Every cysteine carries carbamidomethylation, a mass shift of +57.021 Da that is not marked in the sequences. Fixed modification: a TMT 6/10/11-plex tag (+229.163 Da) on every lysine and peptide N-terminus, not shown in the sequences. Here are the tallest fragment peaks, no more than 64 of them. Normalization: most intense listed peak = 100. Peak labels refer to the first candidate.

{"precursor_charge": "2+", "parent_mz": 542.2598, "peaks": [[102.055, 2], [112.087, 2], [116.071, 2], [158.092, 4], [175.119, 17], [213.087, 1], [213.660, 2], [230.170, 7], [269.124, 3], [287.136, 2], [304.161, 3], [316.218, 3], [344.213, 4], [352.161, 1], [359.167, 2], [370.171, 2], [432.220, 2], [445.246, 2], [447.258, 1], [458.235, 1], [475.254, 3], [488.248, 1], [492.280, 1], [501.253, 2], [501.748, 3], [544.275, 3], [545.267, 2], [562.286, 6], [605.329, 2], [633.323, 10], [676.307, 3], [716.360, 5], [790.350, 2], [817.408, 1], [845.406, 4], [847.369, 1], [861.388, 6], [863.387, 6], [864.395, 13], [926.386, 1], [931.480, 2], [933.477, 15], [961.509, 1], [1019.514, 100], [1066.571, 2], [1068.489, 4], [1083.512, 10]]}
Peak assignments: imm. E at 102.055, imm. R-NH3 at 112.087, y(1)-NH3 at 158.092, y(1) at 175.119, cleaved tag at 230.170, y(2)-NH3 at 287.136, y(2) at 304.161, a(1) at 316.218, b(1) at 344.213, a(2) at 447.258, y(4)-CH4SO at 458.235, b(2) at 475.254, b(3)-H2O at 544.275, y(5)-CH4SO at 545.267, b(3) at 562.286, a(4) at 605.329, b(4) at 633.323, y(6)-CH4SO at 676.307, b(5)-CH4SO at 716.360, b(6)-CH4SO at 845.406, prec at 1083.512
Best match: NMSAM(ox)ER, 99%
Modifications: oxidation on M5; Elemental formula: C39[13C]4H75N12[15N]O15S2; Precursor error: -0.1 ppm; Intensity explained: 34%; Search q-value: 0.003; Protein match: Actin-related protein 2/3 complex subunit 1A (ARPC1A, Q92747); Position in protein: 296-302; Taxon: Homo sapiens; Observed mass: 1082.505 Da; Residues whose order the peaks leave open: none

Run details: The sample was taken from Homo sapiens. The sample: material: esophageal biopsy; multiplexed: Barrett's esophagus, paired adjacent normal and non-Barrett's control biopsies. Protein cleavage by trypsin. Acquisition instrument: Q Exactive HF-X. Multiply charged fragments may be listed at their singly charged m/z, since the data were charge-deconvoluted.